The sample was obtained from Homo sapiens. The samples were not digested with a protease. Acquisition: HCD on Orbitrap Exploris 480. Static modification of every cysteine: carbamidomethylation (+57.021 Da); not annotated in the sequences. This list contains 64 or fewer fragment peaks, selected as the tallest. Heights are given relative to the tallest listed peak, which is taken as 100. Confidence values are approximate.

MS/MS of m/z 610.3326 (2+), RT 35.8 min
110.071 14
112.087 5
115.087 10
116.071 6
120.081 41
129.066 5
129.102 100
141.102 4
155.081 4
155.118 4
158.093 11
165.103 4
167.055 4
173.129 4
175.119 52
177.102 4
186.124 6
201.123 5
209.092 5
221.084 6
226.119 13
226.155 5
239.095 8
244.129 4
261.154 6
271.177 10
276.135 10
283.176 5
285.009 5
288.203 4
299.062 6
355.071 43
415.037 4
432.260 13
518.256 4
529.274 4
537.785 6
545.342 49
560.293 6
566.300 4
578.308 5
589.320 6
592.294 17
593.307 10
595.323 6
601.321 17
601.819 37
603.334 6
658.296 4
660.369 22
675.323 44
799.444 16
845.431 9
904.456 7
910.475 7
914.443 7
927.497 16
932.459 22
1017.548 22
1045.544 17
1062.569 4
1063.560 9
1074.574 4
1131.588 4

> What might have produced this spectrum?
  AGFQRDLGSLR (firm, 99%)

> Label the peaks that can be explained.
175.12 -> y1; 545.34 -> y5; 675.32 -> b6; 120.08 -> Imm-F; 601.82 -> prec-NH3++; 660.37 -> y6; 932.46 -> b9; 1017.55 -> a10; 601.32 -> prec-H2O++; 1045.54 -> b10; 927.50 -> y8-NH3; 799.44 -> y7-NH3; 432.26 -> y4; 158.09 -> y1-NH3; 271.18 -> y2-NH3; 276.14 -> b3; 845.43 -> b8; 914.44 -> b9-H2O; 560.29 -> b5; 537.79 -> y9-NH3++; 201.12 -> internal SL; 129.07 -> b2; 112.09 -> Imm-R-NH3; 566.30 -> y10-NH3++; 1074.57 -> y9-NH3; 1131.59 -> y10-NH3; 658.30 -> b6-NH3; 288.20 -> y2; 173.13 -> internal SL-CO